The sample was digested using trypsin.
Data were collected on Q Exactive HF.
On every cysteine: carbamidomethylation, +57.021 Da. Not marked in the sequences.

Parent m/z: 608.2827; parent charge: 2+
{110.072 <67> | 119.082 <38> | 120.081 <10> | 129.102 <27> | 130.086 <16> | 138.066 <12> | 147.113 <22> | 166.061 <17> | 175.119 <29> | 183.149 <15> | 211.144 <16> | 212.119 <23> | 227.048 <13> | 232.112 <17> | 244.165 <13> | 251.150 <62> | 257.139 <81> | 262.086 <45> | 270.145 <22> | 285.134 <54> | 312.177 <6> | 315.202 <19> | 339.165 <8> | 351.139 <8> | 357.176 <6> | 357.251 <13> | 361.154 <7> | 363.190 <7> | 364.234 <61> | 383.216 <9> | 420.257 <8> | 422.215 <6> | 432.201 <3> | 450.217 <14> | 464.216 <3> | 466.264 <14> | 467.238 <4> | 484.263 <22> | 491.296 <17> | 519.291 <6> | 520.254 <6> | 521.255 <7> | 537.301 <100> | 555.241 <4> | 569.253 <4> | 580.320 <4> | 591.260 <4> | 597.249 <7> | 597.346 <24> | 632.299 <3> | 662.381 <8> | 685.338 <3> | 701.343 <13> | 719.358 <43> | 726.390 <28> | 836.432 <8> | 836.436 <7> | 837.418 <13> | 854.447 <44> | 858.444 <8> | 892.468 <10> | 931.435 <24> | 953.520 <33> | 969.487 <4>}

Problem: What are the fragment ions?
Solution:
- 110.07: immonium H
- 120.08: immonium F
- 129.10: y1-H2O
- 130.09: y1-NH3
- 147.11: y1
- 257.14: a2
- 270.15: PTA internal
- 285.13: b2
- 357.18: PTAS internal
- 363.19: y3
- 450.22: y4
- 521.26: y5
- 569.25: PDPTAS internal
- 701.34: y7-H2O
- 719.36: y7
- 931.44: y9

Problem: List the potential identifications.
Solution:
* HFPDPTASSEK	0.99